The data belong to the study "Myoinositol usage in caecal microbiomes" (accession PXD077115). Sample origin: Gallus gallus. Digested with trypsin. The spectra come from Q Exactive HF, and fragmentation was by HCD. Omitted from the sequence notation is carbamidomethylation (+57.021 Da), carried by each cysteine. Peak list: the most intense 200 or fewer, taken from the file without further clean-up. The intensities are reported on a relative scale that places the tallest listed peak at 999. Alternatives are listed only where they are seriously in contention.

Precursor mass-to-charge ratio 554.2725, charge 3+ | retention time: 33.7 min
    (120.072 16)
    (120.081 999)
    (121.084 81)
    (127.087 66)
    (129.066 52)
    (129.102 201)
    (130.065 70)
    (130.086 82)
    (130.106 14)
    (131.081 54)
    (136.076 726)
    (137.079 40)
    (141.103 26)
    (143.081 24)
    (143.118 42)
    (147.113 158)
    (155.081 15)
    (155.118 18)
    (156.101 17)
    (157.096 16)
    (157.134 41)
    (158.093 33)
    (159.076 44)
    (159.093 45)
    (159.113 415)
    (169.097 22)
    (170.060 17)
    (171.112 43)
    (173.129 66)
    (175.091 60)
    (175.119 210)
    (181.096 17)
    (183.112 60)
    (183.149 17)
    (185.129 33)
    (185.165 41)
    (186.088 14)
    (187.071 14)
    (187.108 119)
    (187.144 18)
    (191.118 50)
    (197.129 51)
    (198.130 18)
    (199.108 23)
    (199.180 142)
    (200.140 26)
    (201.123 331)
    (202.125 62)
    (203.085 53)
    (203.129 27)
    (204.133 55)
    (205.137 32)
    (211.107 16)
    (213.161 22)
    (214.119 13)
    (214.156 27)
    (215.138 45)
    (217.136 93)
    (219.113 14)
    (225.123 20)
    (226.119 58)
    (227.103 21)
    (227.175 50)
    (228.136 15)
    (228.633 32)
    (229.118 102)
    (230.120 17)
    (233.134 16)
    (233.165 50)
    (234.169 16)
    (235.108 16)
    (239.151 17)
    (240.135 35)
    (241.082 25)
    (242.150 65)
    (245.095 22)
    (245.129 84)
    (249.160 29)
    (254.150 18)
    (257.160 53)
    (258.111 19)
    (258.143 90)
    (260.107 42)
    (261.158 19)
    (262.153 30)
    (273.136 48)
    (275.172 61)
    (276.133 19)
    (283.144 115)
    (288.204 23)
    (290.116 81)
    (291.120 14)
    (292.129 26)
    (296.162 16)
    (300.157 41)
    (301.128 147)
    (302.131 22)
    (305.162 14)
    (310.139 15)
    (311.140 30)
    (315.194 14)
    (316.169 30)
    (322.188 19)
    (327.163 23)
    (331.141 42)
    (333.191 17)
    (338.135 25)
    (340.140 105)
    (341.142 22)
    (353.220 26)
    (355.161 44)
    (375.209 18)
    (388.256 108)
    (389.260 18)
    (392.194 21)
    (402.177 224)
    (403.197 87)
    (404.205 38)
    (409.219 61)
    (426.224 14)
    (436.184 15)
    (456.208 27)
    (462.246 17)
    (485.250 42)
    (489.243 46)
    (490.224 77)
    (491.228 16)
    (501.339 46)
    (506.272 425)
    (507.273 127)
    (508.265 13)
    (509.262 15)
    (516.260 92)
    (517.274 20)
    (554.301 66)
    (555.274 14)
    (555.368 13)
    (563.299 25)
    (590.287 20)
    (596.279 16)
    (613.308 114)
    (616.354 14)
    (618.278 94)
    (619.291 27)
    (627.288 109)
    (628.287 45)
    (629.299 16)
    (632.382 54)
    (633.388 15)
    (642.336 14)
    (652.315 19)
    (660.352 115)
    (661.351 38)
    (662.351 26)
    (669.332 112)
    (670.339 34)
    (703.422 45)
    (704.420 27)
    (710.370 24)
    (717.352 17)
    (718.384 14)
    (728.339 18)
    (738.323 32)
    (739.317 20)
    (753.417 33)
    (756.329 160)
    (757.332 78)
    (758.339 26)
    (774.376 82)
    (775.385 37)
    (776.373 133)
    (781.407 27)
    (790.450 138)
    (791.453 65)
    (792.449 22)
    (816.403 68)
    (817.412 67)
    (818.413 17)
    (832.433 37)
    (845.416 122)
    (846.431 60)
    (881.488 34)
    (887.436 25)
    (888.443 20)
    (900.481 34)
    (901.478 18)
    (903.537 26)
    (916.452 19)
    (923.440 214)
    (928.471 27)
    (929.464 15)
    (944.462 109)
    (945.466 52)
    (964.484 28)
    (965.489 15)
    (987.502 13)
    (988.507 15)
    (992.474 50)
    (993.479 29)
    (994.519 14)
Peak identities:
ion	m/z
imm F	120.081
imm F isotope	121.084
imm Y	136.076
imm Y isotope	137.079
y1-NH3	158.093
imm W	159.093
y1	175.119
int VGA	228.136
y2-NH3	245.129
y2	262.153
int GAF	276.133
b4-NH3^2	301.128
a2	315.194
y3-NH3	392.194
y3	409.219
b3-CH4SO	426.224
y4-NH3	489.243
b3	490.224
b3 isotope	491.228
y4	506.272
y4 isotope	507.273
a4	590.287
b4	618.278
y5-NH3	652.315
y5	669.332
y5 isotope	670.339
b6-CH4SO	710.370
b5	717.352
b6	774.376
b6 isotope	775.385
b7-CH4SO	781.407
y6	816.403
a7	817.412
a7 isotope	818.413
b7	845.416
y7	887.436
y7 isotope	888.443
y8	944.462
y8 isotope	945.466
a8	964.484
a8 isotope	965.489
b8	992.474
b8 isotope	993.479
Best match: RWM[Oxidation]QVGAFYPFSR
Est. probability: 99%
Other candidates: nothing close
Formula: C78H109N21O18S
Precursor error: -1.4 ppm
Backbone bonds with an ion: 10 of 12
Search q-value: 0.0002
Measured neutral mass: 1659.796 Da